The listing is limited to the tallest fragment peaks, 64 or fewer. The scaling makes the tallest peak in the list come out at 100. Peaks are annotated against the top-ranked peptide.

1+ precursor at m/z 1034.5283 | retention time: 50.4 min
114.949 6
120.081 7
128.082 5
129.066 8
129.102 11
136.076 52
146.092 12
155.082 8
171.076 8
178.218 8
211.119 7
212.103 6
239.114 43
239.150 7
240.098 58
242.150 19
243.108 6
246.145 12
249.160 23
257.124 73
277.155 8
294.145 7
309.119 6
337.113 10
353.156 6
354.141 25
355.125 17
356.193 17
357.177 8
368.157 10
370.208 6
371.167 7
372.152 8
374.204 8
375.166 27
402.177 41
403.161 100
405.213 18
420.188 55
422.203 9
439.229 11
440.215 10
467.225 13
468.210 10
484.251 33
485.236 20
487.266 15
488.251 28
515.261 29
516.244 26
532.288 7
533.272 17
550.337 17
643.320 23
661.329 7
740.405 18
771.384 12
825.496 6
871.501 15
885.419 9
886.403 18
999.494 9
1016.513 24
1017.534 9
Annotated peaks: 246.15 y2; 374.20 y3; 257.12 b2; 420.19 b3; 533.27 b4; 661.33 b5; 356.19 y3-H2O; 484.25 y4-H2O; 485.24 y4-NH3; 515.26 b4-H2O; 516.24 b4-NH3; 643.32 b5-H2O; 771.38 b6-H2O; 885.42 b7-H2O; 886.40 b7-NH3; 1016.51 prec-H2O; 370.21 int IQQ; 371.17 int QQN; 405.21 int QYI; 136.08 imm Y
Best candidate: QQYIQQNI
Estimated confidence: 99%
Bonds covered: 5 of 7; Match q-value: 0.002

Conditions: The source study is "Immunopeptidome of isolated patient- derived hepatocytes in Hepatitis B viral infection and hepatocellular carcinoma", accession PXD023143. Taxonomy: Homo sapiens. Conditions of this sample: extract: HLA-I bound peptides (immunoprecipitation). Proteolytic digestion was not part of the sample preparation. MS/MS on Orbitrap Fusion Lumos, fragmentation by HCD.